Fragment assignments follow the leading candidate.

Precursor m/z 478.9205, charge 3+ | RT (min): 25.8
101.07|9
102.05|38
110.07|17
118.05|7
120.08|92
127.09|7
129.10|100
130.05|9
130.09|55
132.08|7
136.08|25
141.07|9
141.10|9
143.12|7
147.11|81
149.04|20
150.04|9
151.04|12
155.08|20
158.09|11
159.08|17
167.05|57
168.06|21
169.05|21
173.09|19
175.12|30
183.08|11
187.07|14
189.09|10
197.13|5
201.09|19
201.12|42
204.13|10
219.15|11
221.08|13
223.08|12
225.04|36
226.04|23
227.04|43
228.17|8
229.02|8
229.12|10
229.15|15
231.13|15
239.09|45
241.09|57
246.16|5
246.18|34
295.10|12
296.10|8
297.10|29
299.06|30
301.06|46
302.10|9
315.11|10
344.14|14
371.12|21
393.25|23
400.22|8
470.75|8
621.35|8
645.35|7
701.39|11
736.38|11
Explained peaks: 147.11 y1 +K, 246.18 y2 +V, 393.25 y3 +F, 197.13 y3^2, 621.35 y5 +DI, 736.38 y6 +D, 228.17 b2 +VK, 129.10 y1-H2O, 130.09 y1-NH3, 229.15 y2-NH3, 302.10 int. ADD, 344.14 int. DDI, 400.22 int. KEAA, 102.05 imm. E, 120.08 imm. F
First choice: VKEAAEADDIFVK
Confidence: near certain, 99%
Mods: none
Monoisotopic mass: 1433.7402 Da
Cleavages seen: 6 of 12
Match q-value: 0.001
Protein: DNA gyrase subunit B (gyrB_2, A0A9W6GW22)
Location: 775-787
Measured neutral mass: 1433.740 Da

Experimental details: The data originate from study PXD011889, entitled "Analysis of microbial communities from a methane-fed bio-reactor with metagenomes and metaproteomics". Microbial communities from a methane-fed bioreactor using selenate as the electron acceptor were studied to link community members to methane oxidation and selenate reduction. Metagenomes from biological replicates served as the protein database for metaproteomic detection of expressed proteins. Urea lysis with sonication, reduction/alkylation, two-step trypsin digestion, high-pH reverse-phase fractionation pooled into four fractions; nanoLC (EASY-nLC 1000) C18 gradient, NSI, Q Exactive Plus data-dependent MS/MS (top 20). Recorded for this sample: organism: bioreactor microbial community (Methylocystis, Pseudoxanthomonas, Meiothermus); treatment: methane with selenate as electron acceptor. Digest: trypsin. The mass spectrometer used was Q Exactive Plus, with HCD as the fragmentation method.